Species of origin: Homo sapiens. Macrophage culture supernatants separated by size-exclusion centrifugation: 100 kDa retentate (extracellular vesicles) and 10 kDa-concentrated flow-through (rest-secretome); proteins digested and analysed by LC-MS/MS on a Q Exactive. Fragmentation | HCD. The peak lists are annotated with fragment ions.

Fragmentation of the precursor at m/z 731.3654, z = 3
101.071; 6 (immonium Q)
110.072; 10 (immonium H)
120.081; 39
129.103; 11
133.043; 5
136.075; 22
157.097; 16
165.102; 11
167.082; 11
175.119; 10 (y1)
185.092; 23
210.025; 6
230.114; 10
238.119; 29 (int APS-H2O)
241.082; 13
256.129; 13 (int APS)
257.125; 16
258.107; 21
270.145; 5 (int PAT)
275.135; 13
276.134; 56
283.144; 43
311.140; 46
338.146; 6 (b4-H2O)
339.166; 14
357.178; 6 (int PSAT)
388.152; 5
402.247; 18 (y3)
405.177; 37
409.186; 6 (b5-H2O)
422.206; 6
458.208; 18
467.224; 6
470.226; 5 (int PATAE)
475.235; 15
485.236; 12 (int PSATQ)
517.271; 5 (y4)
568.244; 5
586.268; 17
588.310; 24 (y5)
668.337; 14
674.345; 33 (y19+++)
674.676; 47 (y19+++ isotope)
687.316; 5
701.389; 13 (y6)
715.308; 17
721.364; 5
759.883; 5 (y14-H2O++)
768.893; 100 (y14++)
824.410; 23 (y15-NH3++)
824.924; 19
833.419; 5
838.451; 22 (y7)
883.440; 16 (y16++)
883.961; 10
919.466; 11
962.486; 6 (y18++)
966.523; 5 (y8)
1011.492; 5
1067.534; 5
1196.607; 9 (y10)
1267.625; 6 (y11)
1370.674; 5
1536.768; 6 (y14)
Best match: (carb)-GAPSATQPATAETQHIADQVR (prob. 0.99)
Mods: carbamylation on the N-terminus | Theoretical neutral mass: 2191.0618 Da | Explained intensity: 43% | Cleavages seen: 13 of 20 | Protein: Cystatin-B (CSTB, P04080) | Residues: 4-24 | Species: Homo sapiens | Neutral mass: 2191.074 Da